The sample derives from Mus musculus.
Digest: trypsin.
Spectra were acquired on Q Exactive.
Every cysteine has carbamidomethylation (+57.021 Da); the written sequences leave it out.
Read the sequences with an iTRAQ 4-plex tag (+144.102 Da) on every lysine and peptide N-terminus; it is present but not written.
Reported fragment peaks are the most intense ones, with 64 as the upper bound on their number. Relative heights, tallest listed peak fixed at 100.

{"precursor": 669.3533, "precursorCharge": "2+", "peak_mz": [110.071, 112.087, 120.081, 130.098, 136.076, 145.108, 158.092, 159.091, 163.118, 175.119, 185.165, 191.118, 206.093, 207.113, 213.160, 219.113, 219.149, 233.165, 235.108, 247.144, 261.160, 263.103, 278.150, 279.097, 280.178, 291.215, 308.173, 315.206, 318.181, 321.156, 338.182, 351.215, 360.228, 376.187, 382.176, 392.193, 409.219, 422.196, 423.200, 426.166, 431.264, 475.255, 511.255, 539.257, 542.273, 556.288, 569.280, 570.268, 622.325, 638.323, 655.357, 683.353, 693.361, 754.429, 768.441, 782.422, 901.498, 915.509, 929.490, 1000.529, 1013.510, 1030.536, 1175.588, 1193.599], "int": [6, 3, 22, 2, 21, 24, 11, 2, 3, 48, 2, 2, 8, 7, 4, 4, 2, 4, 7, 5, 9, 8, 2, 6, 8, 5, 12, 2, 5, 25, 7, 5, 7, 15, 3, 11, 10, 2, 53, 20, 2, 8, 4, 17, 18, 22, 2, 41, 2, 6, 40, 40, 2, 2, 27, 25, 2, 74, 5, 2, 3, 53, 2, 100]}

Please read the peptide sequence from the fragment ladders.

For precursor m/z 669.3533 and charge 2+: neutral mass 1336.692 Da.

y ions, from the C-terminus, starting at water plus a proton (19.018):
y1 175.119: +156.101 = R
y2 338.182: +163.063 = Y
y3 409.219: +71.037 = A
y4 556.288: +147.069 = F
y5 655.357: +99.069 = V
y6 768.441: +113.084 = L/I
y7 915.509: +147.068 = F
y8 1030.536: +115.027 = D
Delta (MH+ - last y): 307.16 = Y with the terminal +144.10

b series, N-terminal residue first, counted from a proton (1.007):
b1 308.173: +307.166 = Y with the terminal +144.10
b2 423.200: +115.027 = D
b3 570.268: +147.068 = F
b4 683.353: +113.085 = L/I
b5 782.422: +99.069 = V
b6 929.490: +147.068 = F
b7 1000.529: +71.039 = A
What remains between the final b ion and the whole peptide (MH+, less water)? 319.16 = a gap that could be R + Y

matched_peptide = YDFLVFAYR; calculated_mass = 1336.694 Da. Note that the steps do not separate L from I.

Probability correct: 99%
Marked peaks: 175.119 (y1+); 338.182 (y2+); 409.219 (y3+); 556.288 (y4+); 655.357 (y5+); 768.441 (y6+); 915.509 (y7+); 1030.536 (y8+); 308.173 (b1+); 423.200 (b2+); 570.268 (b3+); 683.353 (b4+); 782.422 (b5+); 929.490 (b6+); 1000.529 (b7+); 158.092 (y1-NH3+); 321.156 (y2-NH3+); 392.193 (y3-NH3+); 539.257 (y4-NH3+); 1013.510 (y8-NH3+); 280.178 (a1+); 542.273 (a3+); 754.429 (a5+); 901.498 (a6+); 185.165 (internal LV-CO); 191.118 (internal FA-CO); 207.113 (internal AY-CO); 213.160 (internal LV); 219.113 (internal FA); 219.149 (internal VF-CO); 233.165 (internal FL-CO); 235.108 (internal AY); 247.144 (internal VF); 261.160 (internal FL); 263.103 (internal DF); 318.181 (internal VFA); 360.228 (internal FLV); 376.187 (internal DFL); 382.176 (internal FAY); 431.264 (internal LVFA); 475.255 (internal DFLV); 112.087 (imm R-NH3); 120.081 (imm F); 136.076 (imm Y); 145.108 (whole tag)